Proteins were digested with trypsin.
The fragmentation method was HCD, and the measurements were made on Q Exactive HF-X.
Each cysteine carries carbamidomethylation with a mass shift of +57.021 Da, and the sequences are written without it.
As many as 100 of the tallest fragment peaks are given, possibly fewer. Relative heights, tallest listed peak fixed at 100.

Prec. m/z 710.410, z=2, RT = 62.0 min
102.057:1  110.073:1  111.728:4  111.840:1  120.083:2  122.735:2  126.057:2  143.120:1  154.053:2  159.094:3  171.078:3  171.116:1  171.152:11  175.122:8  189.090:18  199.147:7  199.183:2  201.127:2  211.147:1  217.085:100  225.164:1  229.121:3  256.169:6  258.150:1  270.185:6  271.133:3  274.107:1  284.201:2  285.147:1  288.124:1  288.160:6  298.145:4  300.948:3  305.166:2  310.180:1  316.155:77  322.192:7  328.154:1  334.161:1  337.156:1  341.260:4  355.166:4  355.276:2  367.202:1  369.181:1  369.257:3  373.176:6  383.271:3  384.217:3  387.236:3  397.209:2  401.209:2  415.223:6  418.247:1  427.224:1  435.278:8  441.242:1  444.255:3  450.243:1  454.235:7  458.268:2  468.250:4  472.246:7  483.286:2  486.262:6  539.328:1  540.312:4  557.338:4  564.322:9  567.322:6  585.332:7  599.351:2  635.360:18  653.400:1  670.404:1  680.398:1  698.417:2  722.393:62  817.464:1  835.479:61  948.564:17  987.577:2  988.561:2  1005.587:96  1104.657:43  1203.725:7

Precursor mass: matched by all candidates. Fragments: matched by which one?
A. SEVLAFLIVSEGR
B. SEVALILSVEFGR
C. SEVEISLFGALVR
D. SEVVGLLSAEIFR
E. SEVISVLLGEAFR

D, that is, SEVVGLLSAEIFR.

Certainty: very strong, 99%
Fragment annotation:
102.06 imm(E)
120.08 imm(F)
143.12 int. GL-CO
171.12 int. GL
171.15 int. VV-CO
175.12 y1
189.09 a2
199.15 int. VV
201.13 int. LS
217.09 b2
229.12 int. EV
256.17 int. VVG
270.19 int. VGL
284.20 int. GLL
288.12 int. SAE
288.16 a3
298.15 b3-H2O
305.17 y2-NH3
316.16 b3
322.19 y2
369.26 int. VVGL
383.27 int. VGLL
397.21 b4-H2O
401.21 int. LSAE
415.22 b4
418.25 y3-NH3
435.28 y3
444.26 a5
454.24 b5-H2O
472.25 b5
557.34 a6
564.32 y4
567.32 b6-H2O
585.33 b6
635.36 y5
698.42 b7
722.39 y6
817.46 y7-H2O
835.48 y7
948.56 y8
987.58 y9-H2O
988.56 y9-NH3
1005.59 y9
1104.66 y10
1203.73 y11